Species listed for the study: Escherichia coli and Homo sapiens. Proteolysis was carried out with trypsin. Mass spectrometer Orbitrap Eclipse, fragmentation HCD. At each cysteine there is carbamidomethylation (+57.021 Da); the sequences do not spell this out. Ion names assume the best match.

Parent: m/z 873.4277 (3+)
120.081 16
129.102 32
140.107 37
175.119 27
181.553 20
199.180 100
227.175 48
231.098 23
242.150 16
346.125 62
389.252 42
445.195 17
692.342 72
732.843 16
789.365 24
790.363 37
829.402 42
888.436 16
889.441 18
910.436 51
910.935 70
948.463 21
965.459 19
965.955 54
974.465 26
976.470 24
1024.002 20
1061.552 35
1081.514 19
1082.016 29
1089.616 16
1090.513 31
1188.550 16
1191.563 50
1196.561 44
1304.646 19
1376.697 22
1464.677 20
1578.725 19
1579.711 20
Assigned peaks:
* 120.081 = Imm-F
* 175.119 = y1
* 199.180 = a2
* 227.175 = b2
* 231.098 = TE internal
* 242.150 = GK[Propionyl] internal
* 346.125 = TED internal
* 389.252 = y3
* 445.195 = TEDV internal
* 692.342 = y6
* 732.843 = y12^2+
* 829.402 = y7
* 910.436 = y15^2+
* 910.935 = y15^2+ isotope
* 965.459 = y16-H2O^2+
* 965.955 = y16-NH3^2+
* 974.465 = y16^2+
* 976.470 = y8
* 1024.002 = y17^2+
* 1081.514 = y18^2+
* 1082.016 = y18^2+ isotope
* 1090.513 = y9
* 1191.563 = y10
* 1196.561 = y20^2+
* 1304.646 = y11
* 1464.677 = y12
* 1578.725 = y13
Suggested sequence: LITEDVQGK[Propionyl]NCLTNFHGMDLTR (0.85)
Modified residues: propionylation on K9; Elemental formula: C111H180N32O37S2; Precursor mass error: -0.6 ppm; Matched intensity: 76%; Cleavages seen: 15 of 21; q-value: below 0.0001; Protein: Small ribosomal subunit protein eS1 (RPS3A, P61247); Precursor neutral mass: 2617.261 Da; Order taken from the database: T3-E4, G8-K9, G17-D19, L20-T21